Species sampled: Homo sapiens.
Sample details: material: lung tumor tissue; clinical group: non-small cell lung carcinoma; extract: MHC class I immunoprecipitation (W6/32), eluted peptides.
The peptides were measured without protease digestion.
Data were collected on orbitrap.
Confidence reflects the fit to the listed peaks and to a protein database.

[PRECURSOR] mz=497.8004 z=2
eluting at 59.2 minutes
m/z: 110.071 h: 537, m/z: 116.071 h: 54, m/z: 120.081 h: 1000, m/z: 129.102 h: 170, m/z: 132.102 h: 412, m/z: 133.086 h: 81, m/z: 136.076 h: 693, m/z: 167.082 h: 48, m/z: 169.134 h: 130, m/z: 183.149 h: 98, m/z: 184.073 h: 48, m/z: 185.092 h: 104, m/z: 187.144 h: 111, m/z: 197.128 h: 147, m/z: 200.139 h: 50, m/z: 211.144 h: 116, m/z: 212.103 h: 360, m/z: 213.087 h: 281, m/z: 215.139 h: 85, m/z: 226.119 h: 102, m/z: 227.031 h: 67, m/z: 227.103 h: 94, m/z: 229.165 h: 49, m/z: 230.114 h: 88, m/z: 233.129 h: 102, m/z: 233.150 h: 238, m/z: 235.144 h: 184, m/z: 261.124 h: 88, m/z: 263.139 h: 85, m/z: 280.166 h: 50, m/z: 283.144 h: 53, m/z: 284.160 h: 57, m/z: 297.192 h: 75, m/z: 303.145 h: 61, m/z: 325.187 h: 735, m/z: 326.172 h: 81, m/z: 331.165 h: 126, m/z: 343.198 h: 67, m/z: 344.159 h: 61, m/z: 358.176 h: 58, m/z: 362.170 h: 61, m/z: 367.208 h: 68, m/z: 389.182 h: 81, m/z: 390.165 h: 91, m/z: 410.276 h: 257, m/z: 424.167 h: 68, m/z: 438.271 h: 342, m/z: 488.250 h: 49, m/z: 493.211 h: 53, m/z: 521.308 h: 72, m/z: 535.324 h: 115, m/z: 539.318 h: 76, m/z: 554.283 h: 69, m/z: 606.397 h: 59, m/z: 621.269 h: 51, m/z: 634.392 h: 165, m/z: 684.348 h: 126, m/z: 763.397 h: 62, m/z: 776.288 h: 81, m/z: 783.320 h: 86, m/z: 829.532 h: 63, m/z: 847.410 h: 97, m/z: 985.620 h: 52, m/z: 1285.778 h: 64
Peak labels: 132.102 [y1]; 183.149 [a2]; 211.144 [b2]; 215.139 [y2-18]; 233.150 [y2]; 297.192 [a3]; 325.187 [b3]; 343.198 [y3-18]; 410.276 [a4]; 438.271 [b4]; 521.308 [int. PNIPV]; 535.324 [b5]; 539.318 [y5-18]; 606.397 [a6]; 634.392 [b6]
Match: LPNIPVQTI
Confidence in the match: high, 99%
Lower-ranked matches: none close
Formula: C46H79N11O13; Intensity explained: 31%; Cleavages seen: 7 of 8; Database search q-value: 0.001